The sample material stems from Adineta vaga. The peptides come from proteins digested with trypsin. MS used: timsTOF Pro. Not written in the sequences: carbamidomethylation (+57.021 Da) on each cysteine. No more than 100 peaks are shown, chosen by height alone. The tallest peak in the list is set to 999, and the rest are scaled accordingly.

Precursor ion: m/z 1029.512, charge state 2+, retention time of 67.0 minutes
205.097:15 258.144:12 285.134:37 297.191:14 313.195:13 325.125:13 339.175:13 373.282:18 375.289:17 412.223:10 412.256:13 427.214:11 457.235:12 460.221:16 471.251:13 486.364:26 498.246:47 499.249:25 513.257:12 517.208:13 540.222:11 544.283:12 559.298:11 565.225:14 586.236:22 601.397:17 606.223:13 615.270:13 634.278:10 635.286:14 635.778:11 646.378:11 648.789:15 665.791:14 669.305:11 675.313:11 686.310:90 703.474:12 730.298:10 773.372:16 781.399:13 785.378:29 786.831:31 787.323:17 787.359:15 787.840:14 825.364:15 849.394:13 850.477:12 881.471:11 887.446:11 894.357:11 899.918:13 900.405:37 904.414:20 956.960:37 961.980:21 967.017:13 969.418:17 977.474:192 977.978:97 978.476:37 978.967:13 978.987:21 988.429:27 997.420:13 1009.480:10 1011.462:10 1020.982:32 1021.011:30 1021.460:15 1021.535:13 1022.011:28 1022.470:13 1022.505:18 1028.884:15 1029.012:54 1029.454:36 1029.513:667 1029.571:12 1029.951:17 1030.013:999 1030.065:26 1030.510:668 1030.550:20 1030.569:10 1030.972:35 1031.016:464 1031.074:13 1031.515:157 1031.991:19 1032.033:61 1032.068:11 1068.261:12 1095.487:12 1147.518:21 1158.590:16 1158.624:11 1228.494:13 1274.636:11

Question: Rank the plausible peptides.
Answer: HFAAAGMVDSPNCVDILIK (99%)

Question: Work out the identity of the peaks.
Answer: {"1030.013": "parent 2+ M+1", "1030.510": "parent 2+ M+2", "1029.513": "parent 2+", "686.310": "b(7)", "498.246": "b(5)", "285.134": "b(2)", "900.405": "b(9)", "786.831": "b(15) 2+", "1021.011": "parent-NH3 2+", "785.378": "b(8)", "486.364": "y(4)", "499.249": "b(5) M+1", "373.282": "y(3)", "601.397": "y(5)", "969.418": "b(10)-H2O", "899.918": "b(17) 2+", "1158.624": "y(10)", "427.214": "b(4)", "887.446": "y(17) 2+"}